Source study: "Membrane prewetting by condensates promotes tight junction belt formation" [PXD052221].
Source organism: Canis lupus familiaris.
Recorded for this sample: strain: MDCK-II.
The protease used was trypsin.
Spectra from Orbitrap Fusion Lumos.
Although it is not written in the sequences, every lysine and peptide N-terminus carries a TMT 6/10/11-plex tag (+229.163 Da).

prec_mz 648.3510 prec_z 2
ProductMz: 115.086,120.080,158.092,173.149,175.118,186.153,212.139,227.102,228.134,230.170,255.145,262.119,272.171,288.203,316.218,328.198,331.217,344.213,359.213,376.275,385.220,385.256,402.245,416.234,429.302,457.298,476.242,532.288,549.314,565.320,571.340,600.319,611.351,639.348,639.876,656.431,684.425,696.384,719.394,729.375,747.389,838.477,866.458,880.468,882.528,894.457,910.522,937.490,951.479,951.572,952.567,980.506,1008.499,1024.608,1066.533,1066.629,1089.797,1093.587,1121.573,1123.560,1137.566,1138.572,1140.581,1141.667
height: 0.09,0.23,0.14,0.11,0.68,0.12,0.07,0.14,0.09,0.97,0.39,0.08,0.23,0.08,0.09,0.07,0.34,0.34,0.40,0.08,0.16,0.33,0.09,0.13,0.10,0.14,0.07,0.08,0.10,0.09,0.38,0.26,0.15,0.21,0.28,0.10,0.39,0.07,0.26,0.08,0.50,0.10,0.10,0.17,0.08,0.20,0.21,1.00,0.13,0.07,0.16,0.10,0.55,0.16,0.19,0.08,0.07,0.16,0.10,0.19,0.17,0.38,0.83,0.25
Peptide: EGPSFFGGLR (very high)
Mods: only the fixed ones
Theoretical neutral mass: 1294.6873 Da
Precursor error: +0.1 ppm
Intensity explained: 53%
Cleavages seen: 8 of 9
Precursor neutral mass: 1294.687 Da
Peak assignments:
  120.080 immonium F
  158.092 y1-NH3
  175.118 y1
  228.134 int. GGL
  230.170 cleaved tag
  262.119 int. FGG
  288.203 y2
  328.198 y3-NH3
  331.217 a1
  359.213 b1
  385.220 y4-NH3
  402.245 y4
  416.234 b2
  532.288 y5-NH3
  549.314 y5
  600.319 b4
  639.348 prec-H2O 2+
  696.384 y6
  719.394 a5
  729.375 b5-H2O
  747.389 b5
  866.458 a6
  880.468 y8
  894.457 b6
  937.490 y9
  951.479 b7
  980.506 a8
  1008.499 b8
  1093.587 a9
  1121.573 b9